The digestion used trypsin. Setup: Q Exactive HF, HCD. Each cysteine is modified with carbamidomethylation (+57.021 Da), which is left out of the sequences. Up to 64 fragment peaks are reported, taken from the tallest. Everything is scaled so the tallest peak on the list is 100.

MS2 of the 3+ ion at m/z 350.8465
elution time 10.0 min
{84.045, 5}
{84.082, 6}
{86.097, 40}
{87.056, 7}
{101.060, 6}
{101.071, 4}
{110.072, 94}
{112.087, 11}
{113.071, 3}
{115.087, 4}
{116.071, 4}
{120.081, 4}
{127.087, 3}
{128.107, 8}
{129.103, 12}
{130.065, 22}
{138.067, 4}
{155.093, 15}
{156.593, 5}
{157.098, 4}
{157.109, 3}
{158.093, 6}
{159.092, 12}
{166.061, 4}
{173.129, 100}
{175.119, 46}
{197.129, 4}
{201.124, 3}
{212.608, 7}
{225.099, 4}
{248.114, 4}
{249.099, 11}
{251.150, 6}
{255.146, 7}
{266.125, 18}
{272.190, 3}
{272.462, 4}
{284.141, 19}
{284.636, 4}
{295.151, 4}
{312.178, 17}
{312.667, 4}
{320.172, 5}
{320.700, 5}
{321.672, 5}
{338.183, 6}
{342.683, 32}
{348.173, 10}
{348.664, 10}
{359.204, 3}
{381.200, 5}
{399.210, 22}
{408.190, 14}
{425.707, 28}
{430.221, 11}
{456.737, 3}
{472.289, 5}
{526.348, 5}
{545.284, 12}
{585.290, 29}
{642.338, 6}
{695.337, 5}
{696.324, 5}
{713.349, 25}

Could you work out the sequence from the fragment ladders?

At charge 3+, a precursor m/z of 350.8465 gives a neutral mass of 1049.518 Da.

y series, C-terminal residue first, counted from water plus a proton (19.018):
y1 175.119: +156.101 = R
y2 312.178: +137.059 = H
y3 399.210: +87.032 = S
y4 585.290: +186.080 = W
y5 713.349: +128.059 = Q
Final y -> MH+: 337.18 = a gap (residues unknown)

b series from the N-terminal end, starting value H+ (1.007):
b2 201.124: +200.117 = a mass that would fit L/I + S, or T + V
b3 338.183: +137.059 = H

The steps fix [200.117 Da]HQWSHR, where a mass stands for residues that they leave open.

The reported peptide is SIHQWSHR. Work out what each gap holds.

- SI: calculated 200.116, observed 200.117
The peptide's calculated mass is 1049.516 Da.

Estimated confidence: 0.99
Fragment matches: y_1 = 175.119 | y_2 = 312.178 | y_2 2+ = 156.593 | y_3 = 399.210 | y_4 = 585.290 | y_5 = 713.349 | y_6 2+ = 425.707 | b_2 = 201.124 | b_3 = 338.183 | y_1-H2O = 157.109 | y_1-NH3 = 158.093 | y_2-NH3 = 295.151 | y_3-H2O = 381.200 | y_4-H2O 2+ = 284.141 | y_4-NH3 2+ = 284.636 | y_5-H2O = 695.337 | y_5-NH3 = 696.324 | y_5-H2O 2+ = 348.173 | y_5-NH3 2+ = 348.664 | b_3-H2O = 320.172 | a_2 = 173.129 | int SH = 225.099 | int IH = 251.150 | int HQ = 266.125 | imm(Q-NH3) = 84.045 | imm(L/I) = 86.097 | imm(Q) = 101.071 | imm(H) = 110.072 | imm(R-NH3) = 112.087 | imm(W) = 159.092